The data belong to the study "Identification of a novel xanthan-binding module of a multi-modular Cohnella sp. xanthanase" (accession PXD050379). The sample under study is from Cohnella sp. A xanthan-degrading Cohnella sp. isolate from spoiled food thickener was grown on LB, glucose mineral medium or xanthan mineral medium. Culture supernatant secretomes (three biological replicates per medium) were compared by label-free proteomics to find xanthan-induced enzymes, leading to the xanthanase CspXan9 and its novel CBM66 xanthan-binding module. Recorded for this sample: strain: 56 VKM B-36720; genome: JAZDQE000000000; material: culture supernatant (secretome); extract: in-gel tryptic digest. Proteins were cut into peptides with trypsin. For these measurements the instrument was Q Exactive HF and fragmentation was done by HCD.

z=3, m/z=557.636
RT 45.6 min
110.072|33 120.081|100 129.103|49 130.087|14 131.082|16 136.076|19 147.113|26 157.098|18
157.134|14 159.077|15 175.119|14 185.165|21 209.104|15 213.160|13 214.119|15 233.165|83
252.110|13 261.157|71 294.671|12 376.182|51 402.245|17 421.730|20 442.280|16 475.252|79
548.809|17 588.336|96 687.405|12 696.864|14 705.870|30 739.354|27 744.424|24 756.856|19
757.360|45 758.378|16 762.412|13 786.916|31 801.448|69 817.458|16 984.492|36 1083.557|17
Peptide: FIGGHGTSIGGVIVDGGK, probability 99%
Modified residues: none
Molecular formula: C74H119N21O23
Monoisotopic mass: 1669.8788 Da
Matched intensity: 82%
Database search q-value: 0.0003
Protein match: Homocysteine synthase (KB449_21880, A0ABT6TLA0)
Protein positions: 210-227
Residues the ladder does not order: G3-S8
Fragment matches: 110.072 [immonium H] | 120.081 [immonium F] | 129.103 [y1-H2O] | 130.087 [y1-NH3] | 131.082 [y3^2] | 147.113 [y1] | 157.098 [int GV] | 159.077 [int GT] | 185.165 [int VI-CO] | 213.160 [int VI] | 214.119 [int GGV] | 233.165 [a2] | 252.110 [int GGH] | 261.157 [b2] | 294.671 [y6^2] | 376.182 [y4] | 475.252 [y5] | 588.336 [y6] | 687.405 [y7] | 696.864 [b15-H2O^2] | 705.870 [b15^2] | 739.354 [b8-H2O] | 744.424 [y8] | 757.360 [b8] | 762.412 [y17^2] | 801.448 [y9] | 984.492 [b11] | 1083.557 [b12]